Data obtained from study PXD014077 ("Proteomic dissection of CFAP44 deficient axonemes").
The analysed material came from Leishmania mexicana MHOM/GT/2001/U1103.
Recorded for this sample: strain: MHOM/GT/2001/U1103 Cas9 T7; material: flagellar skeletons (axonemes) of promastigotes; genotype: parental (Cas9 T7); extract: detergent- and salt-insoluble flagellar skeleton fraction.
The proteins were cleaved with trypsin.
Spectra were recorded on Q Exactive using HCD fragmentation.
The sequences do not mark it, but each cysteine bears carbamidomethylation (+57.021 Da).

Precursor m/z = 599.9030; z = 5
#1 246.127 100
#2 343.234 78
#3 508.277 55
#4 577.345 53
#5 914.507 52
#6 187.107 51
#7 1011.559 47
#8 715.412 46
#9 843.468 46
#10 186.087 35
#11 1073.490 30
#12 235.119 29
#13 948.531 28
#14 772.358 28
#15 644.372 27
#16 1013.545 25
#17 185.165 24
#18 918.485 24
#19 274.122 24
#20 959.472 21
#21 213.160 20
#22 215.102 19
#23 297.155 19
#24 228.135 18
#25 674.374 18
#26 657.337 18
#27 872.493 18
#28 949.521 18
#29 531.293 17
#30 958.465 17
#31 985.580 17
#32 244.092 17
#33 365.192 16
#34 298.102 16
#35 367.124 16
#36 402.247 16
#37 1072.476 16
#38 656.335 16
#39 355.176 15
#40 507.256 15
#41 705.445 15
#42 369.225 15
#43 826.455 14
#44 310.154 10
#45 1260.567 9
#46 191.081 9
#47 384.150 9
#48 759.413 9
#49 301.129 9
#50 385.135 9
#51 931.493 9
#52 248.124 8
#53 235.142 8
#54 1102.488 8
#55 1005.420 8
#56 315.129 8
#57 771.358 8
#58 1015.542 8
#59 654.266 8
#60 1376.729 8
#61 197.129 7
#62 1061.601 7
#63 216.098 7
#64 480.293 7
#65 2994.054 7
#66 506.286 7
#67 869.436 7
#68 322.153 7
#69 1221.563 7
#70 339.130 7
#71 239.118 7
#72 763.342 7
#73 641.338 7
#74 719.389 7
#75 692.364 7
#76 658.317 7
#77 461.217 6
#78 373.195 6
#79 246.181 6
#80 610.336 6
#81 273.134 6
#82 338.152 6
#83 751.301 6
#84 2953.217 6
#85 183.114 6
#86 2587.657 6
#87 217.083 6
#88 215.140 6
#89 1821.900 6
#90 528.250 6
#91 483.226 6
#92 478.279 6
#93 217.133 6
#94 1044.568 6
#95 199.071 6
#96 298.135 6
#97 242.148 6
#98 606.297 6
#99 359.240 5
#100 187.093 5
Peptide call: ANESVDVLNLHYYTADELNEKPHPVK - fairly high
Molecular formula: C133H203N35O44
Calculated monoisotopic mass: 2994.4723 Da
Share of listed intensity explained: 18%
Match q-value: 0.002
Species: Leishmania mexicana
Measured neutral mass: 2994.479 Da
Stretches of unproven order: A1-N2, S4-E17, N19-E20, V25-K26
Ion assignments: y2 +VK 246.18; y3 +P 343.23; y4 +H 480.29; y5 +P 577.35; y6 +K 705.45; y8 +NE 948.53; y9 +L 1061.60; b2 +AN 186.09; b3 +E 315.13; y8-17 931.49; b3-17 298.10; b4-18 384.15; b4-17 385.14; b2 iso1 187.09